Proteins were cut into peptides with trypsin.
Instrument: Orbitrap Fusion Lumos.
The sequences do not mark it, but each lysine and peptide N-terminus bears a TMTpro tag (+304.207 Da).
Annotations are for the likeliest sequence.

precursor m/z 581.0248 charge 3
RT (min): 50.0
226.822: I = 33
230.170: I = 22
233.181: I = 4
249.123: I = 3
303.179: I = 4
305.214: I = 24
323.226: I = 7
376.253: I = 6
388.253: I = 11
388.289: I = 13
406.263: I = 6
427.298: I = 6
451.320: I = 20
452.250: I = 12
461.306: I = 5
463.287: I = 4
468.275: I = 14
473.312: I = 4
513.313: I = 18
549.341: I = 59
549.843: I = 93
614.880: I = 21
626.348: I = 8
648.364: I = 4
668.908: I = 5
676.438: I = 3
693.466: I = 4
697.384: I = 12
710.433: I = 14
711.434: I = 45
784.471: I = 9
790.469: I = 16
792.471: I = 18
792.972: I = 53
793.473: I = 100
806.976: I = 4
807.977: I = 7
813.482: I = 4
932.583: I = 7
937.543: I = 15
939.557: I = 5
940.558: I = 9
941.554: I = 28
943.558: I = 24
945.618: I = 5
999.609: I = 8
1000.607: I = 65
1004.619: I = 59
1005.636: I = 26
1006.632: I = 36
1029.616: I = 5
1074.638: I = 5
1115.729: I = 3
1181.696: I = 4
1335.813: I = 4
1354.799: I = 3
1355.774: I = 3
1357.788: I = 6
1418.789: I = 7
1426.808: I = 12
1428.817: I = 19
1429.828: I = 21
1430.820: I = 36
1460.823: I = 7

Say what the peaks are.
303.179 -> y3 +AGR, 513.313 -> y5 +PI, 945.618 -> y6 +K, 473.312 -> y6++, 1115.729 -> y8 +AV, 1335.813 -> y10 +GY, 406.263 -> b1 +T, 463.287 -> b2 +G, 626.348 -> b3 +Y, 697.384 -> b4 +A, 614.880 -> b6++ +VK, 711.434 -> b8-NH3++, 305.214 -> whole tag

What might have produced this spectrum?
TGYAVKPIAGR
Confidence in the match: 0.99

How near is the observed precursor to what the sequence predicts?
Referenced to the computed m/z of 581.0254, the error is -1.0 ppm.

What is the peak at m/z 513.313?
The peak at m/z 513.313 comes from y5, that is, the last 5 residues (PIAGR), charge 1+.

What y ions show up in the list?
y3, y5, y6, y8 and y10.

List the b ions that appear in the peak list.
b1, b2, b3, b4 and b6.